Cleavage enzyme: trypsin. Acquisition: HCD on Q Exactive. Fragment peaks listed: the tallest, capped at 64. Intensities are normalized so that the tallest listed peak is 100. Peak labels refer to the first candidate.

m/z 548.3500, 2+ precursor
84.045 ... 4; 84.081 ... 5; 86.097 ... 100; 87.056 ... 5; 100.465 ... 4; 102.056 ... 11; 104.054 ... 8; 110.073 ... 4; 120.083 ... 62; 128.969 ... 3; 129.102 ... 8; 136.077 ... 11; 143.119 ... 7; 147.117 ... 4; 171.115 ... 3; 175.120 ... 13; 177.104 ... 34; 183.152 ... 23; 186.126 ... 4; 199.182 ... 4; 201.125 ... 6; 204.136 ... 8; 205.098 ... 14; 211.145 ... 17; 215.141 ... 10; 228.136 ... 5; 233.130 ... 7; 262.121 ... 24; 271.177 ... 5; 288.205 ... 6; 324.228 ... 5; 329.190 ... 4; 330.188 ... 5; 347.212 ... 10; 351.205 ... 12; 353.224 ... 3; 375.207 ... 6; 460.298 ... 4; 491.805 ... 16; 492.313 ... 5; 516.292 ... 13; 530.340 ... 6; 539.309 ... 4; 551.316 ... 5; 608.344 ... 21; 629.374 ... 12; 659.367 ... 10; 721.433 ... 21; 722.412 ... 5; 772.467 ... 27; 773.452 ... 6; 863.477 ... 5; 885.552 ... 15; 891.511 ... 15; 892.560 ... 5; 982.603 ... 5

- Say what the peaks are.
  y1 = 175.120; y2 = 288.205; y4 = 530.340; y5 = 659.367; y5++ = 330.188; y6 = 772.467; y7 = 885.552; y8 = 982.603; y8++ = 491.805; b2 = 211.145; b3 = 324.228; y2-NH3 = 271.177; a2 = 183.152; Imm-E-H2O = 84.045; Imm-L/I = 86.097; Imm-E = 102.056

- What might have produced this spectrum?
  1. LPILEELLR (99%)